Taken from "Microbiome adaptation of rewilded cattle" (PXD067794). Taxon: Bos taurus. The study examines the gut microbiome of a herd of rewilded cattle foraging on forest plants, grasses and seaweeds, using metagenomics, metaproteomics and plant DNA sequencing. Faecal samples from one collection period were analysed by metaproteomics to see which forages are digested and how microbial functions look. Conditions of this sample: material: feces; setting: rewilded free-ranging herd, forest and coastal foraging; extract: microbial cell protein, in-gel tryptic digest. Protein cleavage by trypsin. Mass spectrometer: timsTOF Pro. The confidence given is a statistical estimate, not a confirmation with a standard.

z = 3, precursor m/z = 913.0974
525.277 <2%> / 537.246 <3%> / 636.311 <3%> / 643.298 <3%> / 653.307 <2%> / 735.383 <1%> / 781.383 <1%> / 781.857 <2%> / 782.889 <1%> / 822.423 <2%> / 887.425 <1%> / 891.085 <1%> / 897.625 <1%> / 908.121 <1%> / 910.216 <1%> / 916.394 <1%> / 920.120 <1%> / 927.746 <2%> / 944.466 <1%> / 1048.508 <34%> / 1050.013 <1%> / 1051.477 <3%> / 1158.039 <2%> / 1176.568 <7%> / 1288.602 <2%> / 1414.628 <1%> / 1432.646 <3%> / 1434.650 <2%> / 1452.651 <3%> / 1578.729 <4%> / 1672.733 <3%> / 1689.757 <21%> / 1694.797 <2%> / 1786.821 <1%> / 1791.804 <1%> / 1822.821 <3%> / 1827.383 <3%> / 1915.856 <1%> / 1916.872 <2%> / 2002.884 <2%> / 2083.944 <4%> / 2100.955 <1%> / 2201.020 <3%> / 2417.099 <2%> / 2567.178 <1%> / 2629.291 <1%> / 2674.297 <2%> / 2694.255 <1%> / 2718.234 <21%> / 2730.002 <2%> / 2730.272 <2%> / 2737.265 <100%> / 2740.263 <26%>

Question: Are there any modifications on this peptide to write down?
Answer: Yes, specifically oxidation on M7 and oxidation on M22.

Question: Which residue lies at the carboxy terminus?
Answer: Arginine (R)

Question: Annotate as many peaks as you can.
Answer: 537.246 (y4), 636.311 (y5), 735.383 (y6), 822.423 (y7), 1048.508 (y9), 1176.568 (y10), 653.307 (y11^2), 1694.797 (y14), 643.298 (b11^2), 1432.646 (b12), 1689.757 (b14), 1786.821 (b15), 1915.856 (b16), 2002.884 (b17), 1051.477 (b18^2), 2201.020 (b19), 1158.039 (b20^2), 1288.602 (y11-NH3), 1434.650 (y12-H2O), 1414.628 (b12-H2O), 1672.733 (b14-NH3), 2083.944 (b18-H2O), 2737.265 (p), 1916.872 (b16 13C)

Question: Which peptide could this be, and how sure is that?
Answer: GNFSSFM[Oxidation]QKEIFEQPESVVNTM[Oxidation]R (0.99)

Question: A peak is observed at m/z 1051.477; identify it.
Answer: The ion b18^2 accounts for m/z 1051.477: the first 18 residues (GNFSSFMQKEIFEQPESV), charge 2+.

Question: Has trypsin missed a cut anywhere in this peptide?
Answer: Missed cleavage count: 1; located after K9.

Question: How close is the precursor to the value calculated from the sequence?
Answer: We calculate m/z 913.0914, so the error is +6.6 ppm.